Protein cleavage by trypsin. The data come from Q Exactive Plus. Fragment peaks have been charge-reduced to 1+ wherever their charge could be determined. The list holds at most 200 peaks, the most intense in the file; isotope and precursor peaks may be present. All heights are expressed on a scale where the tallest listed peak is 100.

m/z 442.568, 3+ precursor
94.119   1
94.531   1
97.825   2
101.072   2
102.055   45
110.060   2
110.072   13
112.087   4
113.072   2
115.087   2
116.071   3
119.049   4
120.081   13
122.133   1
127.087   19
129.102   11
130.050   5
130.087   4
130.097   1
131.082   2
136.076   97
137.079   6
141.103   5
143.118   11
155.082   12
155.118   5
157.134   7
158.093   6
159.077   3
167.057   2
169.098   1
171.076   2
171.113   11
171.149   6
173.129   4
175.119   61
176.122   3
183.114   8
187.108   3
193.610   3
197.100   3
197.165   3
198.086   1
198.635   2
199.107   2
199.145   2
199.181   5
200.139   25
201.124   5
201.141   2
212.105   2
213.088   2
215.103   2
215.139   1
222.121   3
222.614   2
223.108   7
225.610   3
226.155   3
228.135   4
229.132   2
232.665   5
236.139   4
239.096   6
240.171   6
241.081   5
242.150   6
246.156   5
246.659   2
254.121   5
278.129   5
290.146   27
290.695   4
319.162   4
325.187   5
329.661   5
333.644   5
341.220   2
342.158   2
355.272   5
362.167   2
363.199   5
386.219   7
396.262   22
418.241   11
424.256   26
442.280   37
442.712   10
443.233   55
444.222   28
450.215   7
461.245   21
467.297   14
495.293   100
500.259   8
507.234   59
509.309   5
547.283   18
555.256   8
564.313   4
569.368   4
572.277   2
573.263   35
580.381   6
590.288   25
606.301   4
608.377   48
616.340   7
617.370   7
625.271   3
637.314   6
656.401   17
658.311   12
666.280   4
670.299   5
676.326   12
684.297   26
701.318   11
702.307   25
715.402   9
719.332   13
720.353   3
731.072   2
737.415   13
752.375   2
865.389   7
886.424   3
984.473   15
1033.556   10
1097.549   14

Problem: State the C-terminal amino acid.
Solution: R = arginine.

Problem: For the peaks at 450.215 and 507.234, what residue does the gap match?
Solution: Observed difference: 57.019. Matching residue: glycine (G). Residue mass: 57.021.

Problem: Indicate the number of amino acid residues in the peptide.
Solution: The peptide is 12 residues long.

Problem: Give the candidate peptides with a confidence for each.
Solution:
  KIIVDSYGGM(+15.99)AR, 99%

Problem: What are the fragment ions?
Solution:
112.087	immonium R-NH3
136.076	immonium Y
137.079	immonium Y M+1
158.093	y1-NH3
175.119	y1
176.122	y1 M+1
193.610	y4-CH4SO(2+)
197.100	y3(2+)
222.121	y5-CH4SO(2+)
225.610	y4(2+)
229.132	y2-NH3
246.156	y2
254.121	y5(2+)
355.272	b3
450.215	y4
507.234	y5
569.368	b5
590.288	y11-H2O(2+)
606.301	y6-CH4SO
656.401	b6
670.299	y6

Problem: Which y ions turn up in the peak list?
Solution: y1, y2, y3, y4, y5 and y6.